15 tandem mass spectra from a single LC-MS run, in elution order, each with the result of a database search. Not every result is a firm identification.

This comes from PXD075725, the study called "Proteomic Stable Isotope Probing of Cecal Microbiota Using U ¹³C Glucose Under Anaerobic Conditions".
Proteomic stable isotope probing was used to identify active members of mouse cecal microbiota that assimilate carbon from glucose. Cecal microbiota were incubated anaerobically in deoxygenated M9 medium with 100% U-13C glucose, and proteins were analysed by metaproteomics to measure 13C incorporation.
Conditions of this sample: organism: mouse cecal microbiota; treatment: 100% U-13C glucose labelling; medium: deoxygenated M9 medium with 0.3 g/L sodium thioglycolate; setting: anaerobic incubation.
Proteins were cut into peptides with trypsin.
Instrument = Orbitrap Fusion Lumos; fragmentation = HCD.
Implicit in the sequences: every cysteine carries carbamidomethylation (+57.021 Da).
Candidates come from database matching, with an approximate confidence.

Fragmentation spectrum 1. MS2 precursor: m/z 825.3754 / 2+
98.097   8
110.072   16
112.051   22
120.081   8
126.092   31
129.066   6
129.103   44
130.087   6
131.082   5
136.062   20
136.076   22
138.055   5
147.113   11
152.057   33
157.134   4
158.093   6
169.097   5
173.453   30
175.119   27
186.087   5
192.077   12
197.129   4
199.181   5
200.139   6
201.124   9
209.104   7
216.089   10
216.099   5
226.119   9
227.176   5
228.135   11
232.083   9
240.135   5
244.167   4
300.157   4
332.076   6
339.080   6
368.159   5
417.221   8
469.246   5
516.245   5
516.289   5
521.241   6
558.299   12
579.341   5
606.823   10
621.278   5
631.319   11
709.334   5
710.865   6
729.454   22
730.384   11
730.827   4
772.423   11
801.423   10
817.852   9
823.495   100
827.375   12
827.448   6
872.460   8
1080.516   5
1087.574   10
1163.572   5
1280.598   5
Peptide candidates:
  QGMDPDMAAVDVQNR with an M+3 precursor: 90%
PTMs: none
Bonds covered: 8 of 14
Interpreted peaks: 158.09 -> a2; 175.12 -> y1; 186.09 -> b2; 417.22 -> y3; 516.29 -> y4; 631.32 -> y5; 730.38 -> y6; 801.42 -> y7; 872.46 -> y8

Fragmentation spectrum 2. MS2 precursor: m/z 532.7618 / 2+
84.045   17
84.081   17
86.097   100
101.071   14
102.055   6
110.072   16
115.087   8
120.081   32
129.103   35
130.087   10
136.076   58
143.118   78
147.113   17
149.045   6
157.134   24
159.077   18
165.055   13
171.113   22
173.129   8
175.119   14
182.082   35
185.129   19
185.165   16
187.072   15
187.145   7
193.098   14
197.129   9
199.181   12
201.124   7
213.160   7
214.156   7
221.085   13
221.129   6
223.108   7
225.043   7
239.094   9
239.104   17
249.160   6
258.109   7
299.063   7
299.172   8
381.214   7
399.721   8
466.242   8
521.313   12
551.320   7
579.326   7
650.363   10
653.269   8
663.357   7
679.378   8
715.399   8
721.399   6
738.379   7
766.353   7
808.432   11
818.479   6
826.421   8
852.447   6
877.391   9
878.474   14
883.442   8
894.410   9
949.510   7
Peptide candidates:
  AVQLHGGYGY: 99%
PTMs: none
Bonds covered: 6 of 9
Interpreted peaks: 84.05 -> imm(Q-NH3); 86.10 -> imm(L/I); 101.07 -> imm(Q); 110.07 -> imm(H); 136.08 -> imm(Y); 143.12 -> a2; 171.11 -> b2; 182.08 -> y1; 239.10 -> y2; 299.17 -> b3; 653.27 -> y6; 663.36 -> b7; 766.35 -> y7; 826.42 -> b8; 877.39 -> y8-NH3; 883.44 -> b9; 894.41 -> y8

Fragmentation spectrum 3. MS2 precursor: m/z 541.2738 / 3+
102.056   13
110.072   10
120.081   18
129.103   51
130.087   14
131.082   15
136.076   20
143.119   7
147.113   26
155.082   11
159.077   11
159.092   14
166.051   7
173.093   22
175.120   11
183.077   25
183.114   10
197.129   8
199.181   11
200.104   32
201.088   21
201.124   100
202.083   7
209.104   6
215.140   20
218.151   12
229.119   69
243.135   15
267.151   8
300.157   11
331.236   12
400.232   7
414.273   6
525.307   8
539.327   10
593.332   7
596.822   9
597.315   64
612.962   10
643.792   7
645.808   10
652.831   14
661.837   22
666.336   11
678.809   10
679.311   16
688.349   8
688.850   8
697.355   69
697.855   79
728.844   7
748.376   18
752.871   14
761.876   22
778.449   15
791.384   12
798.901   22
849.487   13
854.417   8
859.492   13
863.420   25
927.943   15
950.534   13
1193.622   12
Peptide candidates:
  VEAEN[Deamidated]GATAGKFDLAK: 95%
PTMs: deamidation on N5
Bonds covered: 11 of 15
Interpreted peaks: 102.06 -> imm(E); 120.08 -> imm(F); 129.10 -> y1-H2O; 130.09 -> y1-NH3; 147.11 -> y1; 155.08 -> internal AT-H2O; 173.09 -> internal AT; 183.08 -> internal EA-H2O; 201.09 -> internal EA; 201.12 -> a2; 218.15 -> y2; 229.12 -> b2; 300.16 -> b3; 331.24 -> y3; 593.33 -> y5; 597.32 -> y12^2; 652.83 -> y13-H2O^2; 661.84 -> y13^2; 688.35 -> y14-H2O^2; 688.85 -> y14-H2O^2 13C; 697.36 -> y14^2; 697.86 -> y14^2 13C; 752.87 -> y15-H2O^2; 761.88 -> y15^2; 778.45 -> y7; 849.49 -> y8; 950.53 -> y9; 1193.62 -> y12

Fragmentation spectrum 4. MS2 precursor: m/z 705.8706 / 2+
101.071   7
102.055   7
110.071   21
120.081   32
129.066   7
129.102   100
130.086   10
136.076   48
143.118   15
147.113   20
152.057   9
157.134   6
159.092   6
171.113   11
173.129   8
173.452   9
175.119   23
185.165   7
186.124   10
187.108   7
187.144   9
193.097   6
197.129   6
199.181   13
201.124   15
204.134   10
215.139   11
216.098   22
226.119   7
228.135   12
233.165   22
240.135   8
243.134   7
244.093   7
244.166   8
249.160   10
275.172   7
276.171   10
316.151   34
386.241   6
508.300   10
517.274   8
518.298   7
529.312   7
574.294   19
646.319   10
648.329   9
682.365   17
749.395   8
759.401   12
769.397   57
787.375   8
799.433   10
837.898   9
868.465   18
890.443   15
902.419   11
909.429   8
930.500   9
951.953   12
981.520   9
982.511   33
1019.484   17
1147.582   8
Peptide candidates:
  IFKEMLENQAGK with an M+3 precursor: 99%
PTMs: none
Bonds covered: 9 of 11
Interpreted peaks: 101.07 -> imm(Q); 102.06 -> imm(E); 120.08 -> imm(F); 129.10 -> y1-H2O; 130.09 -> y1-NH3; 147.11 -> y1; 186.12 -> y2-H2O; 187.11 -> y2-NH3; 204.13 -> y2; 233.17 -> a2; 275.17 -> y3; 517.27 -> y5; 518.30 -> b4; 574.29 -> y10^2; 646.32 -> y6; 759.40 -> y7; 890.44 -> y8; 1019.48 -> y9; 1147.58 -> y10

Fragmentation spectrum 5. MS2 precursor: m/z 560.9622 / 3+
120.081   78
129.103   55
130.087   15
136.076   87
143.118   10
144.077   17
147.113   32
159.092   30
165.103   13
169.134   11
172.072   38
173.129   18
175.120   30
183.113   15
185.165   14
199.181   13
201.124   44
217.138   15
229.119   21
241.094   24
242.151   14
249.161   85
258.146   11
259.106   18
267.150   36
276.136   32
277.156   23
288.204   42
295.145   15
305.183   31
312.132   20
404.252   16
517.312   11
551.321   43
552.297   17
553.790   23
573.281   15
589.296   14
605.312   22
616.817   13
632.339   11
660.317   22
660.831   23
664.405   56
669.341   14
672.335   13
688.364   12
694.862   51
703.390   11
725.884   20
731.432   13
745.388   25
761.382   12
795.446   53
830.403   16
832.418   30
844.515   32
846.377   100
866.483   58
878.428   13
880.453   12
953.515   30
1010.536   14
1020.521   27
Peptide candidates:
  EVIQTEYKVEGDLR with an M+2 precursor: 90%
PTMs: none
Bonds covered: 7 of 13
Interpreted peaks: 136.08 -> imm(Y); 175.12 -> y1; 201.12 -> a2; 229.12 -> b2; 288.20 -> y2; 589.30 -> y5; 605.31 -> y10^2; 660.83 -> y11-NH3^2; 669.34 -> y11^2; 688.36 -> y6; 725.88 -> y12^2

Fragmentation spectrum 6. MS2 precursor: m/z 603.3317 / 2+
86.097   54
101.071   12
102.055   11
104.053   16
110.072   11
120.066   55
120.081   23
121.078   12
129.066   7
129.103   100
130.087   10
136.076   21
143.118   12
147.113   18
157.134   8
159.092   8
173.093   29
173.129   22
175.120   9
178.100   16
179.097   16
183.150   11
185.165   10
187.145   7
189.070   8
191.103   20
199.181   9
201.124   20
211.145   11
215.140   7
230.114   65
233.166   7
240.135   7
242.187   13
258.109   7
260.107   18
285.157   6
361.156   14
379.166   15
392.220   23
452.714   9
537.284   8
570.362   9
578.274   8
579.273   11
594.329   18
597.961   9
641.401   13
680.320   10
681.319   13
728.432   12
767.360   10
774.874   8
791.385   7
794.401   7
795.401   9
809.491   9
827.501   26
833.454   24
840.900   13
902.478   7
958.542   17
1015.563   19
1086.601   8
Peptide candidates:
  LKGASLASVMGAT: 99%
PTMs: none
Bonds covered: 8 of 12
Interpreted peaks: 86.10 -> imm(L/I); 101.07 -> internal GA-CO; 102.06 -> y1-H2O; 104.05 -> imm(M); 120.07 -> y1; 129.07 -> internal GA; 173.09 -> y2-H2O; 173.13 -> internal SL-CO; 189.07 -> internal MG; 191.10 -> y2; 201.12 -> internal SL; 230.11 -> y3-H2O; 242.19 -> b2; 260.11 -> internal MGA; 361.16 -> y4-H2O; 379.17 -> y4; 570.36 -> b6; 594.33 -> precursor-H2O^2; 641.40 -> b7; 728.43 -> b8; 809.49 -> b9-H2O; 827.50 -> b9; 958.54 -> b10; 1015.56 -> b11; 1086.60 -> b12

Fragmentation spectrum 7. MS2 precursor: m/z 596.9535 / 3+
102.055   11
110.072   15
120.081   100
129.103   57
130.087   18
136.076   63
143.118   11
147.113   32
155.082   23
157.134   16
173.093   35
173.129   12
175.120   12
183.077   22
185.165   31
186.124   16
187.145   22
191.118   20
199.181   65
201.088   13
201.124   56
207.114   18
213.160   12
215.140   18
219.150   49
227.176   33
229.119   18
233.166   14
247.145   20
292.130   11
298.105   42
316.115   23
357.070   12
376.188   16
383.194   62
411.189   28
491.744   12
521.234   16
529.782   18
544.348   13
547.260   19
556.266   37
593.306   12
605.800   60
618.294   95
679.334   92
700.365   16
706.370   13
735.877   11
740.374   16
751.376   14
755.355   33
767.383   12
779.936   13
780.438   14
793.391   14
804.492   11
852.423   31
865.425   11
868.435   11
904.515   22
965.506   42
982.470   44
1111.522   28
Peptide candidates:
  EADIFVENLHPGAMDK with an M+3 precursor: 90%
PTMs: none
Bonds covered: 10 of 15
Interpreted peaks: 102.06 -> a1; 110.07 -> imm(H); 120.08 -> imm(F); 129.10 -> y1-H2O; 130.09 -> y1-NH3; 147.11 -> y1; 155.08 -> internal PG; 173.09 -> a2; 183.08 -> b2-H2O; 201.09 -> b2; 201.12 -> internal DI-CO; 219.15 -> internal FV-CO; 229.12 -> internal DI; 247.15 -> internal FV; 298.11 -> b3-H2O; 316.12 -> b3; 376.19 -> internal DIF; 411.19 -> b4-H2O; 491.74 -> y9^2; 547.26 -> y10-H2O^2; 556.27 -> y10^2; 605.80 -> y11^2; 618.29 -> y6; 679.33 -> y12^2; 735.88 -> y13^2; 755.36 -> y7; 793.39 -> y14^2; 868.44 -> y8; 1111.52 -> y10

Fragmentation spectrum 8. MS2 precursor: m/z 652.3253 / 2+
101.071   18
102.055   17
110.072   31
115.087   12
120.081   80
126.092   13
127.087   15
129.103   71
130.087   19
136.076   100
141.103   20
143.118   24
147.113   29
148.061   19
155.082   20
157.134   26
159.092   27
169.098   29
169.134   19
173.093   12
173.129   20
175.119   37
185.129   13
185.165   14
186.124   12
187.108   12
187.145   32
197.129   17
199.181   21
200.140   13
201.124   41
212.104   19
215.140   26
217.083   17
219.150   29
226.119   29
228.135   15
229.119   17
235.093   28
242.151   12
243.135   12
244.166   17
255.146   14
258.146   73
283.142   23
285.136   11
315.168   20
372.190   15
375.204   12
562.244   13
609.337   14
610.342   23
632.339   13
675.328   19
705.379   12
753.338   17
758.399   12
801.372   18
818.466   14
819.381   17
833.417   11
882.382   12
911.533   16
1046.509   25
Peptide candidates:
  HGGFYLGSIGGPAA: 90%
PTMs: none
Bonds covered: 6 of 13
Interpreted peaks: 110.07 -> imm(H); 120.08 -> imm(F); 136.08 -> imm(Y); 212.10 -> internal GGP; 226.12 -> internal GPA; 228.14 -> internal IGG; 258.15 -> y3; 283.14 -> internal GGPA; 315.17 -> y4; 372.19 -> y5; 562.24 -> b5; 675.33 -> b6; 801.37 -> b8-H2O; 819.38 -> b8; 1046.51 -> b11

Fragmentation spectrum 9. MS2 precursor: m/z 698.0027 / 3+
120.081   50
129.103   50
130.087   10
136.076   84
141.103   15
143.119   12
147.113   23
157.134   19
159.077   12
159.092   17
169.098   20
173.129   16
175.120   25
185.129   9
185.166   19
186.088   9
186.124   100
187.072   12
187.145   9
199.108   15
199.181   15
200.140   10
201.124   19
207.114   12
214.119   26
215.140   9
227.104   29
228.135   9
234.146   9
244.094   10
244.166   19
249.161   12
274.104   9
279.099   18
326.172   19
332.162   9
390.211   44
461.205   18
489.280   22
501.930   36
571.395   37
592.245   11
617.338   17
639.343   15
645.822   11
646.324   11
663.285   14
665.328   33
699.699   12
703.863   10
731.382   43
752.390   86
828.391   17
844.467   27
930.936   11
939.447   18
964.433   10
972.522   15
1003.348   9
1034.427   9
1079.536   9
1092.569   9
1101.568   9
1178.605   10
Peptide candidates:
  NVPAYEMANEQLNQVSQR with an M+1 precursor: 99%
PTMs: none
Bonds covered: 9 of 17
Interpreted peaks: 136.08 -> imm(Y); 175.12 -> y1; 186.12 -> a2; 214.12 -> b2; 332.16 -> internal PAY; 390.21 -> y3; 461.21 -> internal PAYE; 489.28 -> y4; 592.25 -> internal PAYEM; 617.34 -> y5; 663.29 -> internal PAYEMA; 731.38 -> y6; 844.47 -> y7; 930.94 -> y16-NH3^2; 939.45 -> y16^2; 972.52 -> y8; 1101.57 -> y9

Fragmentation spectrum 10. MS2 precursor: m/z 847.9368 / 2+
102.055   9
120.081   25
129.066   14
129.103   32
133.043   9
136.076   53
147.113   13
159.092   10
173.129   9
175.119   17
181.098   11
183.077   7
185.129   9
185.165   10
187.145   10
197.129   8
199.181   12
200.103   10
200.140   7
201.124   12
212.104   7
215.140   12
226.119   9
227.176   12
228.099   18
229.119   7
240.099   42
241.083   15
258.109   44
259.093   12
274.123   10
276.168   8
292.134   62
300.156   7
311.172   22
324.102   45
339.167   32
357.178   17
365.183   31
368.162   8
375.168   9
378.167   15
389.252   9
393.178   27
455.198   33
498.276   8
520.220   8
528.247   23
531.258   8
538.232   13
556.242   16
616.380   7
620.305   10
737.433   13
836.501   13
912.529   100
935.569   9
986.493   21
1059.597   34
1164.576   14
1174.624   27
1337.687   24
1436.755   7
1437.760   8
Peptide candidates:
  EQVYDFPAQQVITR with an M+1 precursor: 90%
PTMs: none
Bonds covered: 9 of 13
Interpreted peaks: 102.06 -> a1; 120.08 -> imm(F); 136.08 -> imm(Y); 175.12 -> y1; 187.15 -> internal IT-CO; 197.13 -> internal IT-H2O; 200.10 -> internal AQ; 215.14 -> internal IT; 240.10 -> b2-H2O; 241.08 -> b2-NH3; 258.11 -> b2; 276.17 -> y2; 339.17 -> b3-H2O; 357.18 -> b3; 378.17 -> internal VYD; 389.25 -> y3; 616.38 -> y5; 912.53 -> y8; 1059.60 -> y9; 1174.62 -> y10; 1337.69 -> y11; 1436.76 -> y12; 1437.76 -> y12 13C

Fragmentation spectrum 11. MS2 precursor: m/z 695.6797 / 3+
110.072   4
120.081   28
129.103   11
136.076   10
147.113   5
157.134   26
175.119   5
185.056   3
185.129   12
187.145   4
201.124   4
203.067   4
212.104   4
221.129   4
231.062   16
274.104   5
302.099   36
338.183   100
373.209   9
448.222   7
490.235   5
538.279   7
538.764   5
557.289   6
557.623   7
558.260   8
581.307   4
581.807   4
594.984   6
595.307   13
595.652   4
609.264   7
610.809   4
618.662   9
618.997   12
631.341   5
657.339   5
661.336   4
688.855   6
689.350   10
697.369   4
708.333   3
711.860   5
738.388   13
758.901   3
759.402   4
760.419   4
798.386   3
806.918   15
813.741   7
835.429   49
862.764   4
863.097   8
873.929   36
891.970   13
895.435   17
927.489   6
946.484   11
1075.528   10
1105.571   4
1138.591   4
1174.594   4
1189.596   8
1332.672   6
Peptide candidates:
  DDALGHVDRPIPTMLDYR with an M+1 precursor: 99%
PTMs: none
Bonds covered: 13 of 17
Interpreted peaks: 110.07 -> imm(H); 136.08 -> imm(Y); 157.13 -> internal AL-CO; 175.12 -> y1; 185.13 -> internal AL; 203.07 -> a2; 231.06 -> b2; 274.10 -> a3; 302.10 -> b3; 338.18 -> y2; 448.22 -> y7^2; 490.24 -> b9^2; 538.76 -> b10^2; 558.26 -> internal PTMLD; 594.98 -> y15^3; 595.31 -> b11^2; 609.26 -> b6; 618.66 -> y16^3; 619.00 -> y16^3 13C; 631.34 -> y10^2; 688.86 -> y11^2; 689.35 -> precursor-H2O^3; 708.33 -> b7; 738.39 -> y12^2; 798.39 -> y6; 806.92 -> y13^2; 835.43 -> y14^2; 873.93 -> b16^2; 891.97 -> y15^2; 895.44 -> y7; 927.49 -> y16^2; 1105.57 -> y9; 1189.60 -> b11

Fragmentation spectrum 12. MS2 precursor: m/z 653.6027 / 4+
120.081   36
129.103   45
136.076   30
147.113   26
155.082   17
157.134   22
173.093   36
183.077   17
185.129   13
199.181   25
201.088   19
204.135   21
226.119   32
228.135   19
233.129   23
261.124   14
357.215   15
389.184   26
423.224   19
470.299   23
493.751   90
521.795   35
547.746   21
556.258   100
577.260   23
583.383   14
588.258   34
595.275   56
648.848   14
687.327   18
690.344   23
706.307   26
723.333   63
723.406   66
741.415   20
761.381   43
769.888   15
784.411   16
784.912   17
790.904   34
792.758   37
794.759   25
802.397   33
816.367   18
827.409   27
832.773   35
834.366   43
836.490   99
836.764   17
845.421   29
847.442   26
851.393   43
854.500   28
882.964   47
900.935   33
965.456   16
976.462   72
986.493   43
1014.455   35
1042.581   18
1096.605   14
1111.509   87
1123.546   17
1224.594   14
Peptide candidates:
  LNEEEKKAEVFLHPEEVSLAIGK with an M+2 precursor: 60%
Interpreted peaks: 120.08 -> imm(F); 129.10 -> y1-H2O; 147.11 -> y1; 204.14 -> y2; 228.14 -> b2; 521.80 -> y10^2; 648.85 -> precursor-NH3^4; 784.41 -> b13^2; 784.91 -> b13^2 13C; 794.76 -> y21^3; 832.77 -> y22^3; 1042.58 -> y10

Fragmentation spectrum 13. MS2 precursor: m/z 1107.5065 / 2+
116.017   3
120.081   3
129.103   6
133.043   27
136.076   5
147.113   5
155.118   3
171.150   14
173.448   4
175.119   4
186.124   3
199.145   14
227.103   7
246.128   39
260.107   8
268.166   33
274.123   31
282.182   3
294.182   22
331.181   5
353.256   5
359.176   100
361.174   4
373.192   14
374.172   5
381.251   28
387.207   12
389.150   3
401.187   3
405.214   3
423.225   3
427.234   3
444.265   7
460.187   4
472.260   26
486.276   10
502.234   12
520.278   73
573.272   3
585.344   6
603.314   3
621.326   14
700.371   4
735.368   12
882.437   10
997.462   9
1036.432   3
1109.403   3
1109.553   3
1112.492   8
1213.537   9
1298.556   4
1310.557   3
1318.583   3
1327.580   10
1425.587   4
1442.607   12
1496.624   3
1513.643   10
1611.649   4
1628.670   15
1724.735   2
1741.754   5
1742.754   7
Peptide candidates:
  VVCIIDADNTDDFNTPEFK with an M+1 precursor: 99%
PTMs: only the fixed ones
Bonds covered: 17 of 18
Interpreted peaks: 120.08 -> imm(F); 129.10 -> y1-H2O; 133.04 -> imm(C(cam)); 147.11 -> y1; 171.15 -> a2; 199.15 -> b2; 227.10 -> internal PE; 246.13 -> internal CI-CO; 260.11 -> internal VC; 274.12 -> internal CI; 294.18 -> y2; 331.18 -> a3; 359.18 -> b3; 373.19 -> internal VCI; 374.17 -> internal PEF; 387.21 -> internal CII; 405.21 -> y3-H2O; 423.23 -> y3; 444.27 -> a4; 472.26 -> b4; 486.28 -> internal VCII; 502.23 -> internal CIID; 520.28 -> y4; 585.34 -> b5; 603.31 -> y5-H2O; 621.33 -> y5; 700.37 -> b6; 735.37 -> y6; 882.44 -> y7; 997.46 -> y8; 1112.49 -> y9; 1213.54 -> y10; 1310.56 -> y11-NH3; 1327.58 -> y11; 1425.59 -> y12-NH3; 1442.61 -> y12; 1496.62 -> y13-NH3; 1513.64 -> y13; 1611.65 -> y14-NH3; 1628.67 -> y14; 1724.74 -> y15-NH3; 1741.75 -> y15; 1742.75 -> y15 13C

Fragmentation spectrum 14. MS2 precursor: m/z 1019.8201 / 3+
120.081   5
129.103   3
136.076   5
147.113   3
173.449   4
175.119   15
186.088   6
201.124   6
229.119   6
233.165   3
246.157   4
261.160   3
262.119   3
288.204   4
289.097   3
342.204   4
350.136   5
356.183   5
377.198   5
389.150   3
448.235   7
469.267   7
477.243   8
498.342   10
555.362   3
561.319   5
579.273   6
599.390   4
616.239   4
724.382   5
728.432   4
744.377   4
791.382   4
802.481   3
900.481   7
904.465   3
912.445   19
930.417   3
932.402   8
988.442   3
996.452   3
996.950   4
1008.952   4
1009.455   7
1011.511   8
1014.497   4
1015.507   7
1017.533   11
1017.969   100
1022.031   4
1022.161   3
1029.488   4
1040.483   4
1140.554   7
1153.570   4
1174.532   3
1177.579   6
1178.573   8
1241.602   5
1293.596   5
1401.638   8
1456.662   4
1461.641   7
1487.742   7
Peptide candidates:
  SASHIALECALQCQPNVCIISEEVEAK with an M+1 precursor: 90%
PTMs: only the fixed ones
Bonds covered: 7 of 26
Interpreted peaks: 129.10 -> y1-H2O; 147.11 -> y1; 201.12 -> y2-NH3; 744.38 -> y13^2; 791.38 -> y7; 904.47 -> y8; 1040.48 -> b10; 1153.57 -> b11; 1177.58 -> y10; 1178.57 -> y10 13C; 1487.74 -> y13

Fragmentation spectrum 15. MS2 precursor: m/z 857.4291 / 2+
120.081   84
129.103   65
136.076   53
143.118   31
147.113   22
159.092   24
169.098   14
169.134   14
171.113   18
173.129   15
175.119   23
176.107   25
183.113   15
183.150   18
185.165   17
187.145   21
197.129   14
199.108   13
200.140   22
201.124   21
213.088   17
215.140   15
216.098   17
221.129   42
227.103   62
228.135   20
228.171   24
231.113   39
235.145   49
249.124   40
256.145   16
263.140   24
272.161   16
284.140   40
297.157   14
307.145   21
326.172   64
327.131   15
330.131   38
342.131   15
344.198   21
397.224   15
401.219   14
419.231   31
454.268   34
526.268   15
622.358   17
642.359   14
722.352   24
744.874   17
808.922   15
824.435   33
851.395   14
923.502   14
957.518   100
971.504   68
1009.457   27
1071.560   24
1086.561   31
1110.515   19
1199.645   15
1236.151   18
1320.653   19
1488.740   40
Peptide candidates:
  NDPWLEPFAPAIEGR with an M+2 precursor: 85%
PTMs: none
Bonds covered: 6 of 14
Interpreted peaks: 120.08 -> imm(F); 159.09 -> imm(W); 175.12 -> y1; 327.13 -> b3; 642.36 -> y6; 957.52 -> y9; 1086.56 -> y10; 1199.65 -> y11